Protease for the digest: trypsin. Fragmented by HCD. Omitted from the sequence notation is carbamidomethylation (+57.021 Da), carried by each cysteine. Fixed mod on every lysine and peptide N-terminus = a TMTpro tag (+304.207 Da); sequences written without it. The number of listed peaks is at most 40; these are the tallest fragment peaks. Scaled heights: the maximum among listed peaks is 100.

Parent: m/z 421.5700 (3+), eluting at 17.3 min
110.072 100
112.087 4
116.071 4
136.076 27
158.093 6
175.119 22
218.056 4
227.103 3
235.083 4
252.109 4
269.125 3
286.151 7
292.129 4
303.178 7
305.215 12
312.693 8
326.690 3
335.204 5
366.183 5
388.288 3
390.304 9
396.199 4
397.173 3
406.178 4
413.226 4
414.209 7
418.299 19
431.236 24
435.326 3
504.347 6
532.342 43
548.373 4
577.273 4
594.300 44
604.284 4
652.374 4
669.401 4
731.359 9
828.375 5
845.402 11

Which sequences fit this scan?
INHYQQR (very high, 99%)

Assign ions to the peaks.
y1 +R: 175.119
y2 +Q: 303.178
y3 +Q: 431.236
y4 +Y: 594.300
y5 +H: 731.359
y5^2: 366.183
y6 +N: 845.402
b1 +I: 418.299
b2 +N: 532.342
b3 +H: 669.401
b3^2: 335.204
y1-NH3: 158.093
y2-NH3: 286.151
y3-H2O: 413.226
y3-NH3: 414.209
y4-NH3: 577.273
y6-NH3: 828.375
b3-NH3: 652.374
b3-NH3^2: 326.690
a1: 390.304
a2: 504.347
internal NH: 252.109
internal YQ: 292.129
Imm-H: 110.072
Imm-R-NH3: 112.087
Imm-Y: 136.076
whole tag: 305.215